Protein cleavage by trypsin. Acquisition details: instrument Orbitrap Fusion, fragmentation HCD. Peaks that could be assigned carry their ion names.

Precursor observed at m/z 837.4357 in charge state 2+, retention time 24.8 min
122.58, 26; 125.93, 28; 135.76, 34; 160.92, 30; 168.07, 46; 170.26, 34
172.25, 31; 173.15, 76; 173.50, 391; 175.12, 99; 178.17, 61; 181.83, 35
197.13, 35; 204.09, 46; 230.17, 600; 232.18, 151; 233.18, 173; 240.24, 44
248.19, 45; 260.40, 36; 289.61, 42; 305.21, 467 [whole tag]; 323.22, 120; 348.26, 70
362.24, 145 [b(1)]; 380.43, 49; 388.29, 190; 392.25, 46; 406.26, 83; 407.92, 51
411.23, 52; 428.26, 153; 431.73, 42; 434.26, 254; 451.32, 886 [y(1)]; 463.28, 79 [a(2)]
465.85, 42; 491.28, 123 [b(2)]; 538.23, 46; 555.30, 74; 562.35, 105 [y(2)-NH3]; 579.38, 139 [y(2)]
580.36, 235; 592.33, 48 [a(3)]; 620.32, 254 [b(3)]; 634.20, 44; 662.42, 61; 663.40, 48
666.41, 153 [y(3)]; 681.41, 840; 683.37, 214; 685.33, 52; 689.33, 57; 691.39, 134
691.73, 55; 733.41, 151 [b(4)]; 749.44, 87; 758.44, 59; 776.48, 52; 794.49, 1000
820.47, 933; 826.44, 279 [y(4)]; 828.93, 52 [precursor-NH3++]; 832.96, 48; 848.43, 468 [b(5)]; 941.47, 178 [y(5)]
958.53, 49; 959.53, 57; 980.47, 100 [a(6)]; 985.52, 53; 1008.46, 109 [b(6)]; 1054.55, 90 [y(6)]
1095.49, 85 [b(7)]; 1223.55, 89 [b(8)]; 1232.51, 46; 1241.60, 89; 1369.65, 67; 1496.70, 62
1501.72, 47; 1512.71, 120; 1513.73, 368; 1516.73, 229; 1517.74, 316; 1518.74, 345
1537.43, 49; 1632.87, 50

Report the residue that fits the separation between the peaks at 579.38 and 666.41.
Gap: 87.03 | Match: serine (S) | Residue mass: 87.03

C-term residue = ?
Lysine (K)

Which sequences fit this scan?
(+304.21)-GEELDC(+57.02)SQK(+304.21)
Assignment confidence: 0.99

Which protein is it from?
Multiple C2 and transmembrane domain-containing protein 1 (Mctp1, D4ABL6), residues 227 to 235.

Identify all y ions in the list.
y1, y2, y3, y4, y5 and y6.

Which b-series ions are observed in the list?
b1, b2, b3, b4, b5, b6, b7 and b8.

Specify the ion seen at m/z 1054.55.
What appears at m/z 1054.55 is y(6), namely the last 6 residues (LDCSQK), charge 1+.